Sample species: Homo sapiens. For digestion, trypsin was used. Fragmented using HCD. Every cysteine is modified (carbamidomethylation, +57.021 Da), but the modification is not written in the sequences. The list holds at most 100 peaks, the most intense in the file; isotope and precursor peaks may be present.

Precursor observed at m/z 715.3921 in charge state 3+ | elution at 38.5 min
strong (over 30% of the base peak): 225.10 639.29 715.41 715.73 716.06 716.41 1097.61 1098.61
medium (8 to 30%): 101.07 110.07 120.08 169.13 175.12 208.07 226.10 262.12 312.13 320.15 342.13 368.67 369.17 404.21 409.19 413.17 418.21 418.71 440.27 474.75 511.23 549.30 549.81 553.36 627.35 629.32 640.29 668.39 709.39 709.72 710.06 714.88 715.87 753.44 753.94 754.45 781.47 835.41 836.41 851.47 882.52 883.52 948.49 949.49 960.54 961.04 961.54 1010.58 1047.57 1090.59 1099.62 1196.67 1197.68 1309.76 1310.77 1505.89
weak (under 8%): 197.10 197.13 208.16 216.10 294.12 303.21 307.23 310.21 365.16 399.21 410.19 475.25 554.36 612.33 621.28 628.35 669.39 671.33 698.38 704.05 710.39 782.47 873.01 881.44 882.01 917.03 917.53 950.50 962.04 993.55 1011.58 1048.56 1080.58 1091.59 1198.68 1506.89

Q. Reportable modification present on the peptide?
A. No, there is none to report.

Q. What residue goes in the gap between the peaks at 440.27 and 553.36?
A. Here the gap is 113.09, a match for leucine or isoleucine (L/I) with its residue mass of 113.08.

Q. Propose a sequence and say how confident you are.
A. SHSAQQPVLVSQTLDIHKR, 99%

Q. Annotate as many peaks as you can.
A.
y1 175.12
y2 303.21
y3 440.27
y4 553.36
y5 668.39
y6 781.47
y7 882.52
y8 1010.58
y9 1097.61
y9(2+) 549.30
y10 1196.67
y11 1309.76
y13 1505.89
y13(2+) 753.44
y16(2+) 917.03
y17(2+) 960.54
b2 225.10
b3 312.13
b5 511.23
b6 639.29
b6(2+) 320.15
b7(2+) 368.67
b8 835.41
b8(2+) 418.21
b9 948.49
b9(2+) 474.75
b10 1047.57
y8-NH3 993.55
y9-NH3 1080.58
b3-H2O 294.12
b4-H2O 365.16
b6-H2O 621.28
a2 197.10
parent-H2O(3+) 709.39
parent-NH3(3+) 709.72
internal PV-CO 169.13
internal PV 197.13
internal SQ 216.10
internal PVL 310.21
Imm-Q 101.07
Imm-H 110.07
b2 isotope 226.10
b7(2+) isotope 369.17
b8(2+) isotope 418.71
b9(2+) isotope 475.25
y9(2+) isotope 549.81
y4 isotope 554.36
b6 isotope 640.29
y5 isotope 669.39
y13(2+) isotope 753.94
y6 isotope 782.47
b8 isotope 836.41
y7 isotope 883.52
y16(2+) isotope 917.53
b9 isotope 949.49
b9 2nd isotope 950.50
y17(2+) isotope 961.04
y17(2+) 2nd isotope 961.54
y17(2+) 3rd isotope 962.04
y8 isotope 1011.58
b10 isotope 1048.56
y9 isotope 1098.61
y9 2nd isotope 1099.62
y10 isotope 1197.68
y10 2nd isotope 1198.68
y11 isotope 1310.77
y13 isotope 1506.89

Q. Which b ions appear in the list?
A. b2, b3, b5, b6, b7, b8, b9 and b10.

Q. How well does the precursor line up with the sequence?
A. Compared with the calculated m/z (715.3905), the error amounts to +2.2 ppm.